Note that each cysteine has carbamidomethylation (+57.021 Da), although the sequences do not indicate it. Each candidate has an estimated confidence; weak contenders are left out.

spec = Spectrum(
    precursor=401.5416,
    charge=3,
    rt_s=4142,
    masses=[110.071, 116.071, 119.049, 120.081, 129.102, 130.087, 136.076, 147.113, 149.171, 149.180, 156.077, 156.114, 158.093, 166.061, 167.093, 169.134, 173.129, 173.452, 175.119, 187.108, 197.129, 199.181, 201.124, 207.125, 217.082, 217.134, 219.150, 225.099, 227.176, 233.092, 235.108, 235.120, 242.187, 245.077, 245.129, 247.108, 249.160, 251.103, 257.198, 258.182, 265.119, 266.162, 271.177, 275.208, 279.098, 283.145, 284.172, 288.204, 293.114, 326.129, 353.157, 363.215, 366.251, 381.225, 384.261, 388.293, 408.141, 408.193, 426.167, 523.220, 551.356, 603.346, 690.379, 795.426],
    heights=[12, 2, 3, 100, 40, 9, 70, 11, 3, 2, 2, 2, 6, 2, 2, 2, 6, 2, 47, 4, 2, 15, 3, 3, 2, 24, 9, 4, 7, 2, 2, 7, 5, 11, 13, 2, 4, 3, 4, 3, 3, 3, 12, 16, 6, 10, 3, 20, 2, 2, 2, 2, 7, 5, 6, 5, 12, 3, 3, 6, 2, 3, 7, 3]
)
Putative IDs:
1) PFYDEYIKK | 99%
Chemical formula: C59H83N11O16 | Calculated monoisotopic mass: 1201.6019 Da | Mass error: +0.9 ppm | Intensity explained: 60% | From protein: Sialic acid-binding periplasmic protein SiaP (siaP, D5RBC6) | Protein positions: 303-311 | Protein's organism: Fusobacterium nucleatum | Measured neutral mass: 1201.603 Da | Order taken from the database: P1-F2
Identified fragments: 120.081 Imm-F, 129.102 y1-H2O, 130.087 y1-NH3, 136.076 Imm-Y, 147.113 y1, 217.082 int DE-CO, 217.134 a2, 242.187 int IK, 245.077 int DE, 245.129 b2, 251.103 int YD-CO, 257.198 y2-H2O, 258.182 y2-NH3, 265.119 int EY-CO, 275.208 y2, 279.098 int YD, 293.114 int EY, 388.293 y3, 408.141 int YDE, 408.193 b3, 426.167 int FYD, 523.220 b4, 551.356 y4, 795.426 y6

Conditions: Origin (species): Fusobacterium nucleatum subsp. nucleatum ATCC 23726. Sample details: strain: ATCC 23726; material: cells; genome: NZ_CP028109.1. Proteins were digested with trypsin. Acquisition details: instrument Orbitrap Fusion, fragmentation HCD.